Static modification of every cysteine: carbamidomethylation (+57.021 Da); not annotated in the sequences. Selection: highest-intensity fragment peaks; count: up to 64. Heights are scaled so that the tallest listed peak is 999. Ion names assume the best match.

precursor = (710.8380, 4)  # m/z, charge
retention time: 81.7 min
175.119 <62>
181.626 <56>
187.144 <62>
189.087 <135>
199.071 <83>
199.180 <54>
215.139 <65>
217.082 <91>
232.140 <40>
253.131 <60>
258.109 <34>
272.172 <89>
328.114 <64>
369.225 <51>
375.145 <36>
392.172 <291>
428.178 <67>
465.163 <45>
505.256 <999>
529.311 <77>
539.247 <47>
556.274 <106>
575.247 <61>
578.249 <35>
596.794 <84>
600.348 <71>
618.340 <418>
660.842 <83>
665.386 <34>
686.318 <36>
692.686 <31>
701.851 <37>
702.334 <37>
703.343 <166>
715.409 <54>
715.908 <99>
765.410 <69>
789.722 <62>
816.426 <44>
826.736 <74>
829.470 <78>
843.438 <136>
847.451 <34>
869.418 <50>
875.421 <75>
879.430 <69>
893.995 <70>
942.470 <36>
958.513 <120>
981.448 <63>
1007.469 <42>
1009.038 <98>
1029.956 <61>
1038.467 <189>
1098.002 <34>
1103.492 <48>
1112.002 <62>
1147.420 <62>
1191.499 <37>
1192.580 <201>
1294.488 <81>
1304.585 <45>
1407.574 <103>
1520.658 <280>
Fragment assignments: 175.12 is y1 +R, 232.14 is y2 +G, 392.17 is y3 +C, 505.26 is y4 +I, 253.13 is y4++, 618.34 is y5 +I, 765.41 is y6 +F, 1192.58 is y10, 596.79 is y10++, 660.84 is y11++ +K, 789.72 is y19+++, 875.42 is y21+++ +EQ, 217.08 is b2 +DT, 1147.42 is b9, 1294.49 is b10 +F, 1407.57 is b11 +L, 1520.66 is b12 +I, 981.45 is b16++, 1038.47 is b17++ +N, 1112.00 is b18++ +F, 375.15 is y3-NH3, 199.07 is b2-H2O, 328.11 is b3-H2O, 1029.96 is b17-NH3++, 1103.49 is b18-NH3++, 189.09 is a2, 258.11 is int EQ, 428.18 is int PTDN, 575.25 is int PTDNF
Proposed peptides: {"DTEQYEHEDFLIKPTDNFIICGR": "99%"}
PTMs: only the fixed ones | Precursor error: +3.7 ppm | Intensity explained: 64% | Cleavages seen: 14 of 22 | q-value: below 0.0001 | Order taken from the database: D1-T2, E3-Q4, Y5-D9, P14-D16

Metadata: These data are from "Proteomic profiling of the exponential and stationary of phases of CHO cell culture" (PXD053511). Species sampled: Cricetulus griseus. Experimental condition: strain: CHO-K1GS (non-antibody producing); material: cell pellet; medium: CD FortiCHO with 4 mM L-glutamine; treatment: cycloheximide before harvest; dose: 100 µg/ml for 5 min; time: 96 h (exponential phase). For digestion, trypsin was used. Note that the data were acquired on Orbitrap Eclipse with HCD fragmentation.